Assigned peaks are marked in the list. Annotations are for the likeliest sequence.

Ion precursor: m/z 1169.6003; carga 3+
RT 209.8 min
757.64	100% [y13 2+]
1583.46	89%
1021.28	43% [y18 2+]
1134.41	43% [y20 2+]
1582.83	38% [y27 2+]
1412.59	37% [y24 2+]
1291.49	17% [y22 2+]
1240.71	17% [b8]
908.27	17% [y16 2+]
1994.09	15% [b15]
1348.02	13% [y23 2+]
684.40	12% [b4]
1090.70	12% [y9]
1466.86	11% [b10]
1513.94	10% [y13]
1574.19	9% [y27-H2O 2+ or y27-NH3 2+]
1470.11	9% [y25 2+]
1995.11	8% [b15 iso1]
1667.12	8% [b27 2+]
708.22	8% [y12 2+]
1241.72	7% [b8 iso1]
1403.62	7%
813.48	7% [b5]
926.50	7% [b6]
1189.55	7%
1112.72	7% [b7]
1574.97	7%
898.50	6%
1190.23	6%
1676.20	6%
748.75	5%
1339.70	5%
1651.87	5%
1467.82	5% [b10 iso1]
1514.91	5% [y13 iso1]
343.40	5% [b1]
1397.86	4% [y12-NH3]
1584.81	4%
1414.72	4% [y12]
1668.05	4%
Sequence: (+229.16)-IPEDEIWQPEPESVDVPARPITNTFLER 90%
Formula: C155[13C]4H245N38[15N]O50
Theoretical neutral mass: 3505.7932 Da
Matched intensity: 76%
Bonds covered: 13 of 27
From protein: Amine oxidase [flavin-containing] B (Maob, P19643)
Location: 457-484
Measured neutral mass: 3505.779 Da
Order not shown by the fragments: P2-E3, P9-E10, P11-E12, S13-D15, P17-R19, P20-E27

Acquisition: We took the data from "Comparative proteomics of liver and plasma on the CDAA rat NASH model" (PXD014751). Taxon: Rattus norvegicus. Recorded for this sample: strain: Han Wistar (RjHan:WI); time: 12 weeks on diet; diet: CDAA and CSAA animals mixed in one TMT plex. The sample was digested using trypsin. How were the spectra acquired? On Orbitrap Fusion Lumos, using CID. Low-resolution MS/MS; allow 0.5 m/z on fragment masses.